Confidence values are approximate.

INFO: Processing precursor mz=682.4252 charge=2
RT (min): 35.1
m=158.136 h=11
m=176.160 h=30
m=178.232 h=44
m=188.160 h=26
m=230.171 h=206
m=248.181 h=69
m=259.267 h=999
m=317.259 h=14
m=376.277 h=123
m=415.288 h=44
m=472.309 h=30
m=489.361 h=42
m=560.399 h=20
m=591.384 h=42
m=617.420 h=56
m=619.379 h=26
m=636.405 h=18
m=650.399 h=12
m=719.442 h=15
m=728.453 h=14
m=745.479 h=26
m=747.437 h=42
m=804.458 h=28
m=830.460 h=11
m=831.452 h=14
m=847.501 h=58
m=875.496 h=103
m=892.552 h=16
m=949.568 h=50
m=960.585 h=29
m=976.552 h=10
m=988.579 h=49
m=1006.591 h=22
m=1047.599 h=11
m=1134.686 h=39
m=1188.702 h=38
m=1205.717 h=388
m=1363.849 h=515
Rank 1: GK(tmt)GFQGAIK(tmt), confident, 99%
Calculated monoisotopic mass: 1362.8389 Da
Precursor error: -2.2 ppm
Explained intensity: 47%
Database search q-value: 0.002
From protein: Large ribosomal subunit protein uL3 (rplC, P42920)
Protein positions: 116-124
Organism: Bacillus subtilis
Measured neutral mass: 1362.836 Da
Order not shown by the fragments: G1-K2
Labelled peaks:
- 376.277: y1
- 489.361: y2
- 560.399: y3
- 617.420: y4
- 745.479: y5
- 892.552: y6
- 949.568: y7
- 415.288: b2
- 472.309: b3
- 619.379: b4
- 747.437: b5
- 804.458: b6
- 875.496: b7
- 988.579: b8
- 728.453: y5-17
- 591.384: a4
- 719.442: a5
- 847.501: a7
- 960.585: a8
- 1363.849: p
- 230.171: cleaved tag

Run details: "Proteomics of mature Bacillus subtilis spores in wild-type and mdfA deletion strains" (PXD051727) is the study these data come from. The sample was taken from Bacillus subtilis PY79. The sample: strain: PY79; material: mature spores; extract: high pH reversed-phase peptide fraction; fraction: 6. Proteins were subjected to digestion with trypsin. The peptides were measured on Orbitrap Fusion.